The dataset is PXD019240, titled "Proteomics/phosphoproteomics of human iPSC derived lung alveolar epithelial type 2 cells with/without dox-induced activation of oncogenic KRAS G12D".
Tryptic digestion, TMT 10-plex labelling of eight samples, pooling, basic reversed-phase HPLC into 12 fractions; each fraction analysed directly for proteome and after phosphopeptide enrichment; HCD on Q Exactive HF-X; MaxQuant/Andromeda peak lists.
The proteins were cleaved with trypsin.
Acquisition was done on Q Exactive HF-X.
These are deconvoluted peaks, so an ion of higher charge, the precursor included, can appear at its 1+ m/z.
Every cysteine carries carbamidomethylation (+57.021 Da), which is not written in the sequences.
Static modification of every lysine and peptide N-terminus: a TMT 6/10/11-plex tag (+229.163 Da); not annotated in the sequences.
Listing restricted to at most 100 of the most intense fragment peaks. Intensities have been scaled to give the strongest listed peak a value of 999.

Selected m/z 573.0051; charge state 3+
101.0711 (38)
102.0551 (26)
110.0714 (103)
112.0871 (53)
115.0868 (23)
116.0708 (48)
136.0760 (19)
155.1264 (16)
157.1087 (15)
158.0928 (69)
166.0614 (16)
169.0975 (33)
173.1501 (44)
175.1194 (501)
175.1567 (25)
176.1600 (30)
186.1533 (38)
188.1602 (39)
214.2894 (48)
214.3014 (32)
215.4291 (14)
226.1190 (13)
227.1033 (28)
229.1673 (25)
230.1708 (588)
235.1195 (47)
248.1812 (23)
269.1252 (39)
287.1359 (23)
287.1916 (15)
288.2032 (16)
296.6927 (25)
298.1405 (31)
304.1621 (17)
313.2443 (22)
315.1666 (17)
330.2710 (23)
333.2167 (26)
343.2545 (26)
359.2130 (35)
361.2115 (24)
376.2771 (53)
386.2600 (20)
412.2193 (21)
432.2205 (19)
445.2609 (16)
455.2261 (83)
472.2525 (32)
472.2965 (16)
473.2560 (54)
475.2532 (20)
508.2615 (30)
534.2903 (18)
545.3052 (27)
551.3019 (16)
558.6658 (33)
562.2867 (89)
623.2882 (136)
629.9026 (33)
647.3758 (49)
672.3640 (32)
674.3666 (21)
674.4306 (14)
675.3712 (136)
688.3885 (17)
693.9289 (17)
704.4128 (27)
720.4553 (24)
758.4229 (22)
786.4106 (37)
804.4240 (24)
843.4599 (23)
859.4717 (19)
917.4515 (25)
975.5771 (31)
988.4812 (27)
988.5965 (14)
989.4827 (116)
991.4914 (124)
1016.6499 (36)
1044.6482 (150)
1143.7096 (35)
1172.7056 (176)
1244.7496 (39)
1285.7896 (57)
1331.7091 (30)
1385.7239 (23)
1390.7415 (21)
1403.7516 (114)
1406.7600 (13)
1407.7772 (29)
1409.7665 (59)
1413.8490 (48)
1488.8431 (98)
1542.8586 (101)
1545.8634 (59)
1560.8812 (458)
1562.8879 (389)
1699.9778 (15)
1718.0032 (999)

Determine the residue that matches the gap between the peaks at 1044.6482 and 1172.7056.
gap=128.0574; residue=glutamine (Q); residue mass=128.0586

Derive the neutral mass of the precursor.
1715.993 Da, i.e. (m/z − 1.00728) × 3.

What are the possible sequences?
GGETIKQLQER
Assignment confidence: 0.99

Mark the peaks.
230.1708 whole tag; 175.1194 y1; 1172.7056 b7; 1044.6482 b6; 158.0928 y1-NH3; 1285.7896 b8; 473.2560 b3; 112.0871 immonium R-NH3; 1413.8490 b9; 1244.7496 y8; 101.0711 immonium Q; 1016.6499 a6; 1143.7096 y7; 545.3052 y4; 102.0551 immonium E; 287.1359 y2-NH3; 432.2205 y3; 304.1621 y2; 445.2609 a3; 287.1916 b1; 157.1087 y1-H2O

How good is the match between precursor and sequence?
Taking 573.0051 as the calculated m/z, the error equals -0.1 ppm.

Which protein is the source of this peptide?
Far upstream element-binding protein 1 (FUBP1, Q96AE4), residues 204 to 214 (not unique: other genes encoding it, 2).